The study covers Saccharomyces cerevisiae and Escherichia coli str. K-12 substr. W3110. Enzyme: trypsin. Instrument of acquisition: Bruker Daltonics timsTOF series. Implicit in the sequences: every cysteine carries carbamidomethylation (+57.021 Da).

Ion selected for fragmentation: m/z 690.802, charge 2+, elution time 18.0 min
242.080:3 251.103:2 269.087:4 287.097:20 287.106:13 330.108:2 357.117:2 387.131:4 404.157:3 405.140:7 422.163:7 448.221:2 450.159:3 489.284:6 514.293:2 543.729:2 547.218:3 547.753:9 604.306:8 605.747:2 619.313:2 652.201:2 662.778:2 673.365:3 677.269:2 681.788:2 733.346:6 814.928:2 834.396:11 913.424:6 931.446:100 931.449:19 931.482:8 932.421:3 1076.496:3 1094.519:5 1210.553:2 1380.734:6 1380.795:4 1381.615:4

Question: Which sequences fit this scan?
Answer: {"GNDYPTEDGTGVR": "99%"}

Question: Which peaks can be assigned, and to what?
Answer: b3 = 287.10, y9 = 931.45, y8 = 834.40, y10++ = 547.75, y6 = 604.31, y5 = 489.28, y7 = 733.35, y9-H2O = 913.42, y10 = 1094.52, b3-H2O = 269.09, y10-H2O = 1076.50, b4 = 450.16, b5 = 547.22, prec-H2O++ = 681.79

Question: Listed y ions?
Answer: y5, y6, y7, y8, y9 and y10.

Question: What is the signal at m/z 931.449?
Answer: The signal at m/z 931.449 corresponds to y9, namely the last 9 residues (PTEDGTGVR), charge 1+.

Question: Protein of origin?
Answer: UDP-glucose 4-epimerase (galE, P09147, Escherichia coli), residues 219 to 231.